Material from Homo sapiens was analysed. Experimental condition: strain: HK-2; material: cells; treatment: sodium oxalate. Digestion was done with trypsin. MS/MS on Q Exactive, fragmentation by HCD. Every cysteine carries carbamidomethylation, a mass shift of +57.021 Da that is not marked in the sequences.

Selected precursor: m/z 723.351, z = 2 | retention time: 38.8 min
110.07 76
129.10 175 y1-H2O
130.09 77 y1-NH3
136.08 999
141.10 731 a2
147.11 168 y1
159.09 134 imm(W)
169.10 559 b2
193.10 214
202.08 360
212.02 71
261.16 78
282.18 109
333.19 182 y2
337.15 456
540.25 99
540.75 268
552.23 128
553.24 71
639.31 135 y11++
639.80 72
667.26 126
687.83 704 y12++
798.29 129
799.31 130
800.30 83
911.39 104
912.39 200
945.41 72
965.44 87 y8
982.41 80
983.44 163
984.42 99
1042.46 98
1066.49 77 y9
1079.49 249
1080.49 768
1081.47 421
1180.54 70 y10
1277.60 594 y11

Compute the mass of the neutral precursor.
1444.687 Da, calculated as (m/z − 1.00728) × 2.

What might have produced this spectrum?
APPNTSDMEAVWK - firm

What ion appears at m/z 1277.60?
The peak at m/z 1277.60 is y11: the last 11 residues (PNTSDMEAVWK), charge 1+.

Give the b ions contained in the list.
b2.

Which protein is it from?
Vesicle-associated membrane protein-associated protein A (VAPA, Q9P0L0), residues 102 to 114.

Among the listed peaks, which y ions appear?
y1, y2, y8, y9, y10, y11 and y12.